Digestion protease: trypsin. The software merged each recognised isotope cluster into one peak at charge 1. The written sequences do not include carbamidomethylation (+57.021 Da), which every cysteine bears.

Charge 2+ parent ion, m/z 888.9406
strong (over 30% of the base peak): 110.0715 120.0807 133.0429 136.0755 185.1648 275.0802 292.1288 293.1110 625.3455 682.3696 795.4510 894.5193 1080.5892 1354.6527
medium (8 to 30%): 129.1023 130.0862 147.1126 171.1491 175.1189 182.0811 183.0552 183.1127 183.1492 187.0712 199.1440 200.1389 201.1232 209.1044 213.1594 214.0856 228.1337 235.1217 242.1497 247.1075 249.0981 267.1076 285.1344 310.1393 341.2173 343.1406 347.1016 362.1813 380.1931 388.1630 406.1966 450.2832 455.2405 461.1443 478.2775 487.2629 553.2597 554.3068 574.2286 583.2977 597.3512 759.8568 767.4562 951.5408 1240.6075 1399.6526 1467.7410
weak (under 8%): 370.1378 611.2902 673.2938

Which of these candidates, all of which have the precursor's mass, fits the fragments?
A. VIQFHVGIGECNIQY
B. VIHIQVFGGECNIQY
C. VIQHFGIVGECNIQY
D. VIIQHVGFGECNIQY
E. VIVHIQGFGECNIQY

Result: C, VIQHFGIVGECNIQY.

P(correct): 99%
Matched peaks:
* 292.1288 = y2-H2O+
* 110.0715 = imm. H
* 795.4510 = b7+
* 293.1110 = y2-NH3+
* 894.5193 = b8+
* 682.3696 = b6+
* 275.0802 = internal-CN
* 1354.6527 = b12+
* 625.3455 = b5+
* 185.1648 = a2+
* 133.0429 = imm. C(cam)
* 136.0755 = imm. Y
* 1080.5892 = b10+
* 120.0807 = imm. F
* 310.1393 = y2+
* 478.2775 = b4+
* 767.4562 = a7+
* 242.1497 = internal-IQ
* 285.1344 = internal-HF
* 182.0811 = y1+
* 200.1389 = internal-NI-CO
* 187.0712 = internal-GE
* 213.1594 = b2+
* 450.2832 = a4+
* 951.5408 = b9+
* 388.1630 = internal-CNI
* 228.1337 = internal-NI
* 1467.7410 = b13+
* 406.1966 = y3-NH3+
* 455.2405 = internal-HFGI
* 1240.6075 = b11+
* 597.3512 = a5+
* 347.1016 = internal-GEC
* 341.2173 = b3+
* 461.1443 = internal-GECN